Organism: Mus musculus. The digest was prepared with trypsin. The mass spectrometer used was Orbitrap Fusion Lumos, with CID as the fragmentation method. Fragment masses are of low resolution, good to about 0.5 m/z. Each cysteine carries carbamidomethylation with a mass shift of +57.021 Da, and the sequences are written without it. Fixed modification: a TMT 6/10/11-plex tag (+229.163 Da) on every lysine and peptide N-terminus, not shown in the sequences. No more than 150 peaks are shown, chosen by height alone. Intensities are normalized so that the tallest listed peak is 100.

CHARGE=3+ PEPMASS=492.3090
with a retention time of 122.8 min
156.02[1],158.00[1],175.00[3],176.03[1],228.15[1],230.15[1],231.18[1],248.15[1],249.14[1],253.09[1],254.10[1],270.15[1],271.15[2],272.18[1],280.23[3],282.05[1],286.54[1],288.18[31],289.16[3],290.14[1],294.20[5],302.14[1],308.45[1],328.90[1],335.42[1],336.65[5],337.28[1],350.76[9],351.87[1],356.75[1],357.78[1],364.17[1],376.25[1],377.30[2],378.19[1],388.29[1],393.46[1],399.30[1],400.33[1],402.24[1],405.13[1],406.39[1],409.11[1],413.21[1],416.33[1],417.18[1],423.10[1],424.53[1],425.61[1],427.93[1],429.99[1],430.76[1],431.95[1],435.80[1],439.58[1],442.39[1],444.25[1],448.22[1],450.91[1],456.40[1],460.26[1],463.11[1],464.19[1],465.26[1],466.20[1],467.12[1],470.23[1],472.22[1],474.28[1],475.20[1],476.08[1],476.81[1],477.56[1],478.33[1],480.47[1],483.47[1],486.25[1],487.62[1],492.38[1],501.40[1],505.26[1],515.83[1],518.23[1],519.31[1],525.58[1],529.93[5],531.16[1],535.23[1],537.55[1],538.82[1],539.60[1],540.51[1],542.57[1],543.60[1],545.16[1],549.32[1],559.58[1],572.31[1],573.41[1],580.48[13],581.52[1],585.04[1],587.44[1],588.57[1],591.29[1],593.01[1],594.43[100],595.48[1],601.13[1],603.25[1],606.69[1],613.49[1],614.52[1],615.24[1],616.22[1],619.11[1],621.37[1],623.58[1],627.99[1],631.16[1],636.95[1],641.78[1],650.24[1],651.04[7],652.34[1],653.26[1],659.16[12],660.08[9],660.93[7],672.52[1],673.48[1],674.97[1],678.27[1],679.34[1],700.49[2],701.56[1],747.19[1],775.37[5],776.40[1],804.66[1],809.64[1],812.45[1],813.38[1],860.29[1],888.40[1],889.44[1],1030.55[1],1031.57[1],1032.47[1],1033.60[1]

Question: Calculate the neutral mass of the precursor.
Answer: 1473.905 Da, calculated as (m/z − 1.00728) × 3.

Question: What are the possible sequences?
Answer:
1) KLPGFGEIR (firm)

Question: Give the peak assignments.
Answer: 175.00 y1 | 288.18 y2 | 775.37 y7 | 294.20 b1^2 | 350.76 b2^2 | 529.93 b6^2 | 594.43 b7^2 | 651.04 b8^2 | 776.40 y7+i

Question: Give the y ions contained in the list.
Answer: y1, y2 and y7.

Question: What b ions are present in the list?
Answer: b1, b2, b6, b7 and b8.

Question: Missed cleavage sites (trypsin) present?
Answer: Cleavage did not occur after K1; the total is 1.